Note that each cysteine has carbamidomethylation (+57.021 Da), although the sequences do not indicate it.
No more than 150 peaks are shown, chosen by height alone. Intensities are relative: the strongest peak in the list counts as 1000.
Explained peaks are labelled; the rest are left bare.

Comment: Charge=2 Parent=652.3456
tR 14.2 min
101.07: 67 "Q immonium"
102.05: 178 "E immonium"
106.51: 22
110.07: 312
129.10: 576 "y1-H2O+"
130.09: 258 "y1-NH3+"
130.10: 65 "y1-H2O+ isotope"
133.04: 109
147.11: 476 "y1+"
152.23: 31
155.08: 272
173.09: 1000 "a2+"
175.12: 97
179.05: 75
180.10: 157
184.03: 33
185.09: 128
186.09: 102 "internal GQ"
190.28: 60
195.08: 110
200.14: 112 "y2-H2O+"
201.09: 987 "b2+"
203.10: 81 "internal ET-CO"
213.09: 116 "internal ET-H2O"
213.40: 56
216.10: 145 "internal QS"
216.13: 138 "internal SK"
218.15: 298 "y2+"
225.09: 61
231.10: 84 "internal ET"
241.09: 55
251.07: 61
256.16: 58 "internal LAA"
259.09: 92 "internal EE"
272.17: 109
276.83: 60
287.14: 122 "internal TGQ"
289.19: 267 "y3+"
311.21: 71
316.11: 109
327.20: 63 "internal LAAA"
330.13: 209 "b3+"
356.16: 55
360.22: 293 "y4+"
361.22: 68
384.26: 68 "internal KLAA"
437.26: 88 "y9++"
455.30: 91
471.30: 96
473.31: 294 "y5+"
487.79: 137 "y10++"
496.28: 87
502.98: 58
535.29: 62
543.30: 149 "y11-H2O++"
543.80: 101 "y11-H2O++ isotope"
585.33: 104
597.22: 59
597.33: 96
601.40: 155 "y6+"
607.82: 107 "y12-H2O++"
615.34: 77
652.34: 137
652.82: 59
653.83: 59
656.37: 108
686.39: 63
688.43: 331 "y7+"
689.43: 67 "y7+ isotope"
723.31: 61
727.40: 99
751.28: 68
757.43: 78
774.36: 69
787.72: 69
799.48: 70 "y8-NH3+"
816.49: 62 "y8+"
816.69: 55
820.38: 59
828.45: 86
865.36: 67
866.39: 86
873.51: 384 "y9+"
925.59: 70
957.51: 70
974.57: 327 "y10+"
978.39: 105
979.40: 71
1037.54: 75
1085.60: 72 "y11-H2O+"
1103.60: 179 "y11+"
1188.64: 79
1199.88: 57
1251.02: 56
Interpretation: AEETGQSKLAAAK (confidence 99%)
Chemical formula: C54H94N16O21
Theoretical neutral mass: 1302.6779 Da
Mass error: -1.0 ppm
Measured neutral mass: 1302.677 Da
Residues whose order the peaks leave open: A1-E2

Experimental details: Sample details: run type: standard. The technique used to fragment the peptides was HCD. Source: synthetic peptides.